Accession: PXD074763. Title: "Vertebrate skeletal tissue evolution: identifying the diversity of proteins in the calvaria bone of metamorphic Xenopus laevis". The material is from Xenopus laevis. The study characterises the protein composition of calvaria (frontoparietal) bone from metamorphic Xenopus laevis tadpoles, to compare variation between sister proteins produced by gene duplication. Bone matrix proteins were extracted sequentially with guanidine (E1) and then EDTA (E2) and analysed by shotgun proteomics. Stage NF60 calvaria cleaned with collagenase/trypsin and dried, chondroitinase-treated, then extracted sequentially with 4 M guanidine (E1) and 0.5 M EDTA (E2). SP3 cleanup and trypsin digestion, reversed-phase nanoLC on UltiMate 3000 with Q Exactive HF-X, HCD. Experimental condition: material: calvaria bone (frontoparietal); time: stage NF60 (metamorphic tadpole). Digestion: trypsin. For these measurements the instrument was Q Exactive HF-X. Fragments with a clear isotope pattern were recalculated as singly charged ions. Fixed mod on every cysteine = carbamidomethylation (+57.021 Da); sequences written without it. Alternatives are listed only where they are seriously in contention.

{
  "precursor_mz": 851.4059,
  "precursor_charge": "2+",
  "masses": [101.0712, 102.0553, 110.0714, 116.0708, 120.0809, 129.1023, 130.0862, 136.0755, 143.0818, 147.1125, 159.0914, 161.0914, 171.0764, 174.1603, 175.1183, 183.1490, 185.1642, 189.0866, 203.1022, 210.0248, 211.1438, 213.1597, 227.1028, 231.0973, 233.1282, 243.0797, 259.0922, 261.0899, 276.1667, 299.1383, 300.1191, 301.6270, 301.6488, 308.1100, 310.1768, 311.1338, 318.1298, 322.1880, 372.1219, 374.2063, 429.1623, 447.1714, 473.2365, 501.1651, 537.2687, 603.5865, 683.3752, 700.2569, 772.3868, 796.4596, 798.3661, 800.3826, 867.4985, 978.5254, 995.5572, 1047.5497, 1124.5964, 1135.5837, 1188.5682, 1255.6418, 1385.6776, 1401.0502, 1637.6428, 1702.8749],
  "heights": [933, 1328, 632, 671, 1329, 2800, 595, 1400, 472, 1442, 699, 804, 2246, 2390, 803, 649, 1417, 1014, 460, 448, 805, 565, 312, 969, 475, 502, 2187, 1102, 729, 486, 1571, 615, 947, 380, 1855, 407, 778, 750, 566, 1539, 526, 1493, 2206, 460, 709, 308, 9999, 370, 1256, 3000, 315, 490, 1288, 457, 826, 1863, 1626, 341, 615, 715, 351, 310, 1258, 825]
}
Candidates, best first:
  STEEMEQALPLYYK	0.99
PTMs: none | Monoisotopic mass: 1700.7967 Da | Error: +0.3 ppm | Intensity explained: 67% | Cleavages seen: 11 of 13 | Stretches of unproven order: S1-T2, P10-L11
Assignments: y5 = 683.38; y6 = 796.46; y1-H2O = 129.10; b2-H2O = 171.08; y3 = 473.24; internal-EE = 259.09; y2 = 310.18; y9 = 1124.60; b3-H2O = 300.12; internal-PLY = 374.21; b4 = 447.17; y1 = 147.11; immonium Y = 136.08; immonium E = 102.06; y7 = 867.50; internal-EM = 261.09; b2 = 189.09; internal-TE = 231.10; immonium Q = 101.07; y8 = 995.56; internal-LP = 211.14; a2 = 161.09; b3 = 318.13; y10 = 1255.64; internal-PLYY = 537.27; internal-LP-CO = 183.15; y1-NH3 = 130.09; b4-H2O = 429.16; internal-EM-H2O = 243.08; internal-TE-CO = 203.10; y8-NH3 = 978.53